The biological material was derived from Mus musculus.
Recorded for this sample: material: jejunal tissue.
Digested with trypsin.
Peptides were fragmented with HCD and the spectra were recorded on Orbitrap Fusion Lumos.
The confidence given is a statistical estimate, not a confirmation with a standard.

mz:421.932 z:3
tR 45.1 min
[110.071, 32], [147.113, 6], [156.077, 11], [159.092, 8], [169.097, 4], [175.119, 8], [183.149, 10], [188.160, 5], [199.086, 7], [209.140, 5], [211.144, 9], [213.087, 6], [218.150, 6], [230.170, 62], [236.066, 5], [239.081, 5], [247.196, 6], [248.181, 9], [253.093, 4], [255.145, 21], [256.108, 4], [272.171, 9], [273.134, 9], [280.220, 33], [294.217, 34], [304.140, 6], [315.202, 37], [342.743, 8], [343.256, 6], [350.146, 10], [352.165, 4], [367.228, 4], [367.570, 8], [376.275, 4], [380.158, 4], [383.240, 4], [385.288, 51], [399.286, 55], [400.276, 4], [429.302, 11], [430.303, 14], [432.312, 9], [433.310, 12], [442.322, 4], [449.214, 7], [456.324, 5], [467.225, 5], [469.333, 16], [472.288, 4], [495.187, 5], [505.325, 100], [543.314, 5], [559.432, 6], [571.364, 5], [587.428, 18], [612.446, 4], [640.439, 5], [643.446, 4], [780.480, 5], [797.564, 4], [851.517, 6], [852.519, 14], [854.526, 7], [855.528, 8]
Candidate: [+229.1629]-K[+229.1629]PLPDHV
Match probability: 0.55
Other possibilities: none
Interpreted peaks:
immonium H 110.07
intact tag 230.17
y2 255.15
b1++ 294.22
b2++ 342.74
internal-PDH 350.15
y3-H2O 352.17
b3++ 399.29
y4-H2O 449.21
y4 467.23
b5++ 505.33
a1 559.43
b1 587.43
b3 797.56